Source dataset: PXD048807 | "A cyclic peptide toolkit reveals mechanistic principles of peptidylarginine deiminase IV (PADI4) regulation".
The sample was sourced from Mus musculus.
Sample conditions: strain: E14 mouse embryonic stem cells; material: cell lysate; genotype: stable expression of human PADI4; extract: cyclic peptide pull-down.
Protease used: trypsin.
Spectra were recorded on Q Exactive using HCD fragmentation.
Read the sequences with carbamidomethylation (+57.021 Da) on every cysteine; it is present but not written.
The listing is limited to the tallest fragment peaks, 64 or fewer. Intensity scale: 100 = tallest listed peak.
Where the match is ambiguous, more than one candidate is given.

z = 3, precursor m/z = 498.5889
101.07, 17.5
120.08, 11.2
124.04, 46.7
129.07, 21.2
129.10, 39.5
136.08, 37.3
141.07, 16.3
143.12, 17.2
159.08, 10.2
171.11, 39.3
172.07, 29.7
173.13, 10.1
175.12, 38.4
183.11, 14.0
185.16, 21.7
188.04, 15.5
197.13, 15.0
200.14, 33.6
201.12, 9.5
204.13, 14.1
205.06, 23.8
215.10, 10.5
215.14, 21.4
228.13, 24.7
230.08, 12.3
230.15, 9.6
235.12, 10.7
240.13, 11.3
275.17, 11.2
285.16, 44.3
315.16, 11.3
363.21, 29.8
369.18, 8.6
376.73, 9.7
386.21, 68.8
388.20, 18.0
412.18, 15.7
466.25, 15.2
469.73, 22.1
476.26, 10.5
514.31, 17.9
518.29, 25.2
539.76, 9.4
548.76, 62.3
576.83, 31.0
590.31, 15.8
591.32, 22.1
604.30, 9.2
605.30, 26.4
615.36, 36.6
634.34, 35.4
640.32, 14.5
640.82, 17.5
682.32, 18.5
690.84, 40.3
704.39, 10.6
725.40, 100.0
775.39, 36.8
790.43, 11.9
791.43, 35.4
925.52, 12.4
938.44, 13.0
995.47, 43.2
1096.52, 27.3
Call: IGNLTGYCTKPNR
Match confidence: very strong, 99%
Other contenders: none in contention
Modified residues: only the fixed ones | Calculated monoisotopic mass: 1492.7456 Da | Mass error: -0.5 ppm | Intensity explained: 51% | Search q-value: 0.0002 | Organism: Mus musculus | Residues the ladder does not order: P11-N12
Annotated peaks:
mz,ion
175.12,y1 +R
386.21,y3 +PN
514.31,y4 +K
615.36,y5 +T
775.39,y6 +C
388.20,y6++
938.44,y7 +Y
469.73,y7++
995.47,y8 +G
1096.52,y9 +T
548.76,y9++
605.30,y10++ +L
690.84,y12++ +GN
171.11,b2 +IG
285.16,b3 +N
539.76,y9-H2O++
682.32,y12-NH3++
143.12,a2
141.07,TG-H2O internal
159.08,TG internal
172.07,GN internal
197.13,LT-H2O internal
200.14,NL-CO internal
215.14,LT internal
228.13,NL internal
230.15,TK internal
136.08,Y immonium